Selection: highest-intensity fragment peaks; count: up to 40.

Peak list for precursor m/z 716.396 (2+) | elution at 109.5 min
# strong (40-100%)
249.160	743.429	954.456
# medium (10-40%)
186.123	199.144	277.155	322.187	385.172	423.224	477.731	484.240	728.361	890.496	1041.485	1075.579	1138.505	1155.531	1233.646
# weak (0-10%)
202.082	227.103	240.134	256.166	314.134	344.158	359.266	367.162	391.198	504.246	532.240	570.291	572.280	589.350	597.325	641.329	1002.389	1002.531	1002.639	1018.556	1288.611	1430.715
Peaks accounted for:
y3+ +VLK	359.266
y5+ +TE	589.350
y7+ +PG	743.429
y8+ +F	890.496
y9+ +Q	1018.556
y10+ +G	1075.579
y12+ +GT	1233.646
b2+ +VV	199.144
b3+ +G	256.166
GTGQ internal	344.158
PGTE internal	385.172
PGTEV internal	484.240
PGTEVL internal	597.325
Candidates, best first:
  VVGTGQFPGTEVLK, 0.99
Modifications: none
Elemental formula: C65H106N16O20
Calculated monoisotopic mass: 1430.7769 Da
Protein: Membrane fusion efflux protein, putative (CT1348, Q8KCR5)
Position in protein: 209-222
Protein's organism: Chlorobaculum tepidum
Measured neutral mass: 1430.777 Da
Further peaks fit a co-eluting peptide: YINSPESAFFEK, 2+, precursor 716.34. Ions: b2+ 277.155, b3+ 391.198, y3+ 423.224, y4+ 570.291, y5+ 641.329, y6+ 728.361, y8+ 954.456, y9+ 1041.485, y10+ 1155.531

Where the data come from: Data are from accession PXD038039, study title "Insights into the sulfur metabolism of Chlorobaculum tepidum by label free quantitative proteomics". Sample species: Chlorobaculum tepidum TLS. Sample details: material: whole cell lysate; time: 40 hours post incubation. Protein digestion was performed with trypsin. Ions fragmented via HCD.